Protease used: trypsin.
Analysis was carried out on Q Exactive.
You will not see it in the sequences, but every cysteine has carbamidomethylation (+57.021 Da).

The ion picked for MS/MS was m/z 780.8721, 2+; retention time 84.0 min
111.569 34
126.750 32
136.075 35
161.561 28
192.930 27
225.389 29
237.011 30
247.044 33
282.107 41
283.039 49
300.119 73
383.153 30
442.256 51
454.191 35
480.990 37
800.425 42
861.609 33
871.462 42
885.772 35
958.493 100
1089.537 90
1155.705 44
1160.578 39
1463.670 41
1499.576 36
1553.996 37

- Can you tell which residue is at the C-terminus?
  It is arginine (R).

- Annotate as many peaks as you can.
  136.08 (imm Y) | 282.11 (b3-H2O) | 300.12 (b3) | 383.15 (b4-H2O) | 454.19 (b5-H2O) | 800.43 (y6) | 871.46 (y7) | 958.49 (y8) | 1089.54 (y9) | 1160.58 (y10) | 1463.67 (y13)

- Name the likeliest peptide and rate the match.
  PSDTAMSASYLVYR
Match confidence: 99%
Close rivals: n/a

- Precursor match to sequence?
  m/z (calc) = 780.8718; error = +0.4 ppm.

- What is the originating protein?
  L-glutamate gamma-semialdehyde dehydrogenase (ALDH4A1, A0A671VPN3), residues 15 to 28.

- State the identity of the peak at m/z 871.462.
  At m/z 871.462: y7, corresponding to the last 7 residues (ASYLVYR), charge 1+.

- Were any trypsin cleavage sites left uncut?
  No missed cleavages.